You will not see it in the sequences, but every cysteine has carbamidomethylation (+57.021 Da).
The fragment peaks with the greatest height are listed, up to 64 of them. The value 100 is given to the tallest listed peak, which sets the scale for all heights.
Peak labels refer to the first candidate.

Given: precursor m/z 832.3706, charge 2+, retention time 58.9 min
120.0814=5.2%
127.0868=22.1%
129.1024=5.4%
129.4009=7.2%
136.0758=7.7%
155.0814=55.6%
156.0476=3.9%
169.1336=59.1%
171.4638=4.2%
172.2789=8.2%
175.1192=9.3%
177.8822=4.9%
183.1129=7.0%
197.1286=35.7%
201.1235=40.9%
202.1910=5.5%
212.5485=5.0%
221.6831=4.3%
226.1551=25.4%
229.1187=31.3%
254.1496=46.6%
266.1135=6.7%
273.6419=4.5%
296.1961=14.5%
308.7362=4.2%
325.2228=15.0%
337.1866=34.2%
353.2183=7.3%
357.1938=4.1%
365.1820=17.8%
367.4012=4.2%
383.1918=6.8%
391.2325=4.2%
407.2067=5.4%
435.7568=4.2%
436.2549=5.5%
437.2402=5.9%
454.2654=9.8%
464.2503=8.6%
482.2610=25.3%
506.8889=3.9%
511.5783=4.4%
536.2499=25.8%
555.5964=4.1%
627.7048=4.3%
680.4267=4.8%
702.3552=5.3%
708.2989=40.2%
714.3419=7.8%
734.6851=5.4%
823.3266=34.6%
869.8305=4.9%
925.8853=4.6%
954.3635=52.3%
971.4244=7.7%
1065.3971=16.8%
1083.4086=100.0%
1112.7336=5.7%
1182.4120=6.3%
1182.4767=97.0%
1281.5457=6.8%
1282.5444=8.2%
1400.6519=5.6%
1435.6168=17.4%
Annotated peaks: y1 +R (175.1192), y3 +MT (407.2067), y4 +E (536.2499), y6 +GD (708.2989), y7 +D (823.3266), y8 +M (954.3635), y9 +E (1083.4086), y10 +V (1182.4767), y11 +V (1281.5457), y13 +GP (1435.6168), b2 +VE (229.1187), b4 +GP (383.1918), b5 +V (482.2610), y9-H2O (1065.3971), b4-H2O (365.1820), b5-H2O (464.2503), a2 (201.1235), a5 (454.2654), GP-CO internal (127.0868), GP internal (155.0814), PV-CO internal (169.1336), PV internal (197.1286), GPV internal (254.1496), PVV internal (296.1961), GPVV internal (353.2183), y11 isotope (1282.5444)
Call: VEGPVVEMDGDEMTR
Estimated probability: 0.99
Mods: none
Formula: C67H110N18O27S2
Calculated monoisotopic mass: 1662.7229 Da
Precursor mass error: +2.2 ppm
Backbone bonds with an ion: 10 of 14
Observed mass: 1662.727 Da
Order not fixed by the main ion series: V1-E2, G3-P4, G10-D11, M13-T14

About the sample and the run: The sample was digested using trypsin. MS/MS acquired on Q Exactive.